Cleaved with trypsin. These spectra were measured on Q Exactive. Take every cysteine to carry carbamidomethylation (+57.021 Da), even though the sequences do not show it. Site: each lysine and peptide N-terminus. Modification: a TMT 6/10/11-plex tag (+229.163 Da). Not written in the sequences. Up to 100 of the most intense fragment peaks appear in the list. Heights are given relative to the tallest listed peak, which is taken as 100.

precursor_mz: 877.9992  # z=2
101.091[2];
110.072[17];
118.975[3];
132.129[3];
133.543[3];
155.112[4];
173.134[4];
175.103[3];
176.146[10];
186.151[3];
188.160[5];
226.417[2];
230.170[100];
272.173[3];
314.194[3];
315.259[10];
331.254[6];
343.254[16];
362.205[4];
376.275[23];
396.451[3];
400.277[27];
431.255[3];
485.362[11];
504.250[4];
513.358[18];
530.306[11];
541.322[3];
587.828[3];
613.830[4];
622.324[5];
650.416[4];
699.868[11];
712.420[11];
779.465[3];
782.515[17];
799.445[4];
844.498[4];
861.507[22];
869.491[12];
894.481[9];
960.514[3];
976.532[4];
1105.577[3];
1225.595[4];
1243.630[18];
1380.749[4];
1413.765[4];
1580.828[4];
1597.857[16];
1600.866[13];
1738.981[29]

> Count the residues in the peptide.
Residue count: 11.

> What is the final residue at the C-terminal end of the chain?
Lysine (K)

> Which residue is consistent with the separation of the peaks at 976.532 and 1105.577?
Spacing 129.045 -> glutamate (E), residue mass 129.043.

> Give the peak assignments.
- 230.170: whole tag
- 400.277: b2
- 376.275: y1
- 861.507: y5
- 513.358: b3
- 110.072: immonium H
- 343.254: b1
- 869.491: precursor-NH3++
- 485.362: a3
- 315.259: a1
- 894.481: b6
- 976.532: y6
- 650.416: b4
- 431.255: y5++
- 1105.577: y7
- 779.465: b5

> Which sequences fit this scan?
LGIHEDSQNRK (99%)

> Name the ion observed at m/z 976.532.
m/z 976.532 is labelled y6, which refers to the last 6 residues (DSQNRK), charge 1+.

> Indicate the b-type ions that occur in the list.
b1, b2, b3, b4, b5 and b6.